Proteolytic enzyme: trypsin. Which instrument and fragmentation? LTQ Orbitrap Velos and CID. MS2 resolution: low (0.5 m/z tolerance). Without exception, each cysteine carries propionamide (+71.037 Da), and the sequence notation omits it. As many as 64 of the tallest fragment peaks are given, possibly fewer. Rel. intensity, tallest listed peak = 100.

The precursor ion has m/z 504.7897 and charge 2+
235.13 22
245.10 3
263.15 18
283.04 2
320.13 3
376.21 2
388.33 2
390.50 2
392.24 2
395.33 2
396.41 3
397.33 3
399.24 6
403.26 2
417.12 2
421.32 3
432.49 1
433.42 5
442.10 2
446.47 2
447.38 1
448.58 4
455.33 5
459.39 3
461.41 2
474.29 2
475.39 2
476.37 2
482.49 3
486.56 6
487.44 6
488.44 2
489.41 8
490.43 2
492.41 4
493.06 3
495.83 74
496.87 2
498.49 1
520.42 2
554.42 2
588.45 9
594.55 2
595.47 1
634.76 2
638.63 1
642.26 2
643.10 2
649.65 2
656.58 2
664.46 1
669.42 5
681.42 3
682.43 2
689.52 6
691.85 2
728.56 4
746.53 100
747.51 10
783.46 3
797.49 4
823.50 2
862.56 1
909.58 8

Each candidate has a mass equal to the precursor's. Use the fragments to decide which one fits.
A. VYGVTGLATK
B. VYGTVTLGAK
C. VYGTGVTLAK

B, peptide VYGTVTLGAK.

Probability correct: 0.99
Marked peaks:
  235.13 a2
  263.15 b2
  320.13 b3
  388.33 y4
  421.32 b4
  455.33 y9^2
  489.41 y5
  490.43 y5 iso1
  495.83 parent-H2O^2
  588.45 y6
  689.52 y7
  728.56 y8-H2O
  746.53 y8
  747.51 y8 iso1
  909.58 y9